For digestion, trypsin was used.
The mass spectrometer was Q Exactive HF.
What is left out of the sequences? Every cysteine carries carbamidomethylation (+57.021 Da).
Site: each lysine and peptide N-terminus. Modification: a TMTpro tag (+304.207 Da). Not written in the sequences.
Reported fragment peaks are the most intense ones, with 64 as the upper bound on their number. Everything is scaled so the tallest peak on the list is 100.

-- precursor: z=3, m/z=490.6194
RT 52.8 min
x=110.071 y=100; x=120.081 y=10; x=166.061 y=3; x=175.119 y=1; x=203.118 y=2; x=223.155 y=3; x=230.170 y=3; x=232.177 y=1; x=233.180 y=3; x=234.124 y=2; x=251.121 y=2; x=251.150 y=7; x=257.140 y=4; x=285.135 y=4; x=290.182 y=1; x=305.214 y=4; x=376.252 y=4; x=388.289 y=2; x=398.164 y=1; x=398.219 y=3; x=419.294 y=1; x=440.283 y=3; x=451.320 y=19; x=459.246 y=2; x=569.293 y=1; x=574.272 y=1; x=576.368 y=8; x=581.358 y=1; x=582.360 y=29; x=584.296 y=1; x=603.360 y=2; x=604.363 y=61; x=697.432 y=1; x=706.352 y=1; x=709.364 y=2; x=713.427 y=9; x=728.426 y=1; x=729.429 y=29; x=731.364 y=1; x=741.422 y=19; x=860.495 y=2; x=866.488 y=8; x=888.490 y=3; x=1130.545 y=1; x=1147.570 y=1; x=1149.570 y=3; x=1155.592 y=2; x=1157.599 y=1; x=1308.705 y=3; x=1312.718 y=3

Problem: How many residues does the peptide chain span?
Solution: 7 residues in total.

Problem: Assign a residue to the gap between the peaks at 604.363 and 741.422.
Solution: A difference of 137.059 is observed; it matches histidine (H), residue mass 137.059.

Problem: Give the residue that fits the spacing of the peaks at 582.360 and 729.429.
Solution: gap=147.069; residue=phenylalanine (F); residue mass=147.068

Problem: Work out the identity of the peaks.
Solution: 451.320 y1+, 582.360 y2+, 729.429 y3+, 866.488 y4+, 376.252 b1+, 604.363 b3+, 741.422 b4+, 888.490 b5+, 576.368 a3+, 713.427 a4+, 860.495 a5+, 223.155 internal LH-CO, 251.150 internal LH, 257.140 internal HF-CO, 285.135 internal HF, 398.219 internal LHF, 110.071 imm H, 120.081 imm F, 305.214 tag ion

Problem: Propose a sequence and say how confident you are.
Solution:
* ADLHFMK (near certain, 99%)

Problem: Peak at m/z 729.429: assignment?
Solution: That's y3+ at m/z 729.429, in other words the last 3 residues (FMK), charge 1+.

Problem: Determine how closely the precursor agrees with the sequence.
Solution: By calculation the m/z is 490.6192, which means an error of +0.4 ppm.

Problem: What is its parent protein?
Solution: Electroneutral sodium bicarbonate exchanger 1 (Slc4a8, Q6RVG2), residues 286 to 292.